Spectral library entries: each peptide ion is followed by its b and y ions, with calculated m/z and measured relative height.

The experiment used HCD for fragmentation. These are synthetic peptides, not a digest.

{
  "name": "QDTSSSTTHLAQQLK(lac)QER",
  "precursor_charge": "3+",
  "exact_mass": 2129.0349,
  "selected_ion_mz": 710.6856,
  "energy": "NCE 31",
  "mass_to_charge": [175.119,244.093,304.162,316.672,345.140,432.220,437.243,473.199,519.205,536.791,565.260,593.333,632.336,661.862,693.318,712.386,745.420,749.860,762.910,806.426,849.942,873.479,893.458,943.982,978.469,1001.537,1058.475,1072.575,1185.659,1257.571,1322.718,1423.765,1498.713],
  "i": [97,76,20,3,19,49,30,10,6,5,11,5,95,35,73,19,78,3,13,77,53,67,48,49,1,100,9,84,39,1,10,2,4],
  "label": ["y1","b2","y2","y4^2+","b3","y3","y6^2+","b9^2+","b5","y8^2+","b11^2+","y9^2+","y4","y10^2+","b13^2+","y11^2+","y5","b14^2+","y12^2+","y13^2+","y14^2+","y6","y15^2+","y16^2+","b17^2+","y7","b10","y8","y9","b12","y10","y11","b14"]
}

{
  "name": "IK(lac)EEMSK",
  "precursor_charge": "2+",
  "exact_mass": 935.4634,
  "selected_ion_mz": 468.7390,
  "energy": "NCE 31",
  "mass_to_charge": [147.113,234.145,314.207,365.185,395.686,412.197,443.250,494.228,572.293,623.271,703.333,790.365,823.387],
  "i": [44,26,30,20,1,22,7,16,9,100,1,1,94],
  "label": ["y1","y2","b2","y3","b6^2+","y6^2+","b3","y4","b4","y5","b5","b6","y6"]
}

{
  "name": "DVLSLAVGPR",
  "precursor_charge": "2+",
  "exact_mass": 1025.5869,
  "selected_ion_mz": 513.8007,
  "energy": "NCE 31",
  "mass_to_charge": [175.119,215.103,250.153,272.172,306.695,328.187,329.193,350.211,406.753,415.219,428.262,499.299,528.303,599.340,612.383,698.408,699.415,812.499,852.483,911.567],
  "i": [40,91,1,15,2,15,35,2,1,5,29,50,1,3,33,1,100,70,1,1],
  "label": ["y1","b2","y5^2+","y2","y6^2+","b3","y3","y7^2+","y8^2+","b4","y4","y5","b5","b6","y6","b7","y7","y8","b9","y9"]
}

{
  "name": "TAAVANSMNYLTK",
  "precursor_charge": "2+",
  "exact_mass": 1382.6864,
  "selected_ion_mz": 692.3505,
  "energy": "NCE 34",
  "mass_to_charge": [147.113,173.092,244.129,248.160,343.198,361.245,414.235,524.308,528.278,638.351,769.391,856.423,970.466,1041.503,1140.572,1211.609],
  "i": [23,92,100,17,15,15,4,14,17,15,20,21,39,79,20,15],
  "label": ["y1","b2","b3","y2","b4","y3","b5","y4","b6","y5","y6","y7","y8","y9","y10","y11"]
}

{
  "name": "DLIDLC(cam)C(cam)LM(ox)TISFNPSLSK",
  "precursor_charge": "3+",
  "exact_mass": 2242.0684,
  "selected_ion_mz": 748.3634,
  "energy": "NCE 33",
  "mass_to_charge": [147.113,229.118,342.202,347.229,457.229,570.313],
  "i": [100,75,21,29,42,25],
  "label": ["y1","b2","b3","y3","b4","b5"]
}

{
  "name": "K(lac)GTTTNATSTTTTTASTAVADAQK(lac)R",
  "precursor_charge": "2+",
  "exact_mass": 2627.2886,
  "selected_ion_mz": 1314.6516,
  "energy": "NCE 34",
  "mass_to_charge": [175.119,375.235,574.331,689.358,760.395,859.463,930.500,1031.548,1118.580,1189.617,1290.665,1391.713,1492.760,1593.808,1694.856,1781.888,1882.935],
  "i": [31,20,100,35,66,40,28,24,38,83,47,64,49,41,23,37,23],
  "label": ["y1","y2","y4","y5","y6","y7","y8","y9","y10","y11","y12","y13","y14","y15","y16","y17","y18"]
}

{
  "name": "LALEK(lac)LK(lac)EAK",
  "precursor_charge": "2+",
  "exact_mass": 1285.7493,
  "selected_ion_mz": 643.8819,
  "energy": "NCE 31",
  "mass_to_charge": [147.113,185.128,218.150,298.213,347.193,427.255,430.758,495.279,547.309,551.821,587.340,660.393,860.509,940.571,989.551,1102.635,1173.672],
  "i": [73,100,34,7,15,8,8,12,75,17,1,33,54,1,42,41,11],
  "label": ["y1","b2","y2","b3","y3","b4","y6^2+","y7^2+","y4","y8^2+","y9^2+","y5","y6","b7","y7","y8","y9"]
}

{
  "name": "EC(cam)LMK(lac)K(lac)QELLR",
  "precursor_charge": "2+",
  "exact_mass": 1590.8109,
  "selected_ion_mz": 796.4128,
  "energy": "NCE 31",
  "mass_to_charge": [175.119,288.203,401.287,403.165,429.756,529.814,530.330,531.752,595.334,651.876,658.388,731.891,858.504,1058.620,1189.661,1191.538,1302.745,1417.707],
  "i": [67,30,24,6,2,14,32,3,7,3,73,1,100,91,63,1,27,1],
  "label": ["y1","y2","y3","b3","y6^2+","y7^2+","y4","b7^2+","y8^2+","y9^2+","y5","y10^2+","y6","y7","y8","b8","y9","b10"]
}

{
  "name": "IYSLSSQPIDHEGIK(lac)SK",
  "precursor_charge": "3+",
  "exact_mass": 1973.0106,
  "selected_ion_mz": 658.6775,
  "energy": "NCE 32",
  "mass_to_charge": [147.113,234.145,277.155,364.187,434.261,435.738,493.251,547.345,549.793,564.303,598.320,604.366,662.349,705.865,714.344,733.409,749.381,805.923,849.439,870.468,876.446,914.460,930.971,985.495,1098.579,1195.632,1410.722,1427.680,1497.754],
  "i": [18,33,60,34,33,6,15,3,3,2,58,22,7,22,3,14,96,30,87,24,1,5,17,23,6,100,4,2,3],
  "label": ["y1","y2","b2","b3","y3","y7^2+","y8^2+","y4","y9^2+","b5","y10^2+","y5","y11^2+","y12^2+","b13^2+","y6","y13^2+","y14^2+","y15^2+","y7","b8","b16^2+","y16^2+","y8","y9","y10","y12","b13","y13"]
}

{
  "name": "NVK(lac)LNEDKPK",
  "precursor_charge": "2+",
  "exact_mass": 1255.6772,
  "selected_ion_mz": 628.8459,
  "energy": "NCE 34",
  "mass_to_charge": [147.113,214.119,244.166,372.261,414.235,422.232,487.287,522.290,527.319,571.824,616.330,730.373,770.404,843.457,1043.573,1110.579],
  "i": [26,21,44,27,57,1,12,30,3,8,9,53,2,82,100,2],
  "label": ["y1","b2","y2","y3","b3","y7^2+","y4","y8^2+","b4","y9^2+","y5","y6","b6","y7","y8","b9"]
}